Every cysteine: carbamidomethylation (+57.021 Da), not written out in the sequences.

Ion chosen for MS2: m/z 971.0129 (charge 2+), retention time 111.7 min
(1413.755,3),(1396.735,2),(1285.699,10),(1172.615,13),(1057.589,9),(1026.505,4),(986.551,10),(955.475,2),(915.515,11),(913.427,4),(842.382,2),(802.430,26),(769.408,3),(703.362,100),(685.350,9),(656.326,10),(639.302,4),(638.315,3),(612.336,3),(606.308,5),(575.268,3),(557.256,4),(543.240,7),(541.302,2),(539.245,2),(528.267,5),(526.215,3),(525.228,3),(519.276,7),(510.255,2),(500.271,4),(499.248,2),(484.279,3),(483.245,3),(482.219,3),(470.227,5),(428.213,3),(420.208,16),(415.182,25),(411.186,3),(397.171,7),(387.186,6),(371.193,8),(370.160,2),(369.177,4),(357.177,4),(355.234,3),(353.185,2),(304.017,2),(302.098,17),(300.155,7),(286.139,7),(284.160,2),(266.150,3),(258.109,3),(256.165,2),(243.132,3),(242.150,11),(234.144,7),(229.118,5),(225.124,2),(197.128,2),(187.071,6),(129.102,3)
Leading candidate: IDGELQLDAAIVPSVGESK (high)
Theoretical neutral mass: 1940.0102 Da; Share of listed intensity explained: 89%; Backbone bonds with an ion: 15 of 18; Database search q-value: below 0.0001; Protein match: Phosphate acetyltransferase (pta, A0AAI8MPI6); Residues: 248-266; Protein's organism: Helicobacter cinaedi
Interpreted peaks: 703.362 y7 | 802.430 y8 | 415.182 b4 | 302.098 int(DGE) | 420.208 y4 | 1172.615 y12 | 915.515 y9 | 242.150 int(LQ) | 986.551 y10 | 656.326 b6 | 1285.699 y13 | 1057.589 y11 | 685.350 y7-H2O | 371.193 int(ELQ) | 300.155 int(GEL) | 234.144 y2 | 519.276 y5 | 397.171 b4-H2O | 286.139 b3 | 187.071 int(GE) | 387.186 a4 | 229.118 b2 | 470.227 int(PSVGE) | 528.267 b5 | 606.308 y6 | 500.271 a5 | 557.256 int(PSVGES) | 357.177 int(QLD) | 639.302 b6-NH3 | 1026.505 b10 | 355.234 int(LQL) | 638.315 b6-H2O | 129.102 y1-H2O | 1413.755 y14 | 258.109 int(DAA) | 484.279 int(ELQL) | 428.213 int(GELQ) | 266.150 int(VPS-H2O) | 769.408 b7 | 243.132 int(EL) | 284.160 int(VPS) | 1396.735 y14-NH3 | 225.124 int(EL-H2O) | 353.185 int(ELQ-H2O) | 510.255 b5-H2O | 955.475 b9 | 256.165 int(AAI) | 197.128 int(VP)

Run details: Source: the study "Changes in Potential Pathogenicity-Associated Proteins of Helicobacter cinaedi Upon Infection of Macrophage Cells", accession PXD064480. Sample origin: Helicobacter cinaedi CCUG 18818 = ATCC BAA-847. Sample details: strain: ATCC BAA-847. Digestion: trypsin. The instrument was Q Exactive HF.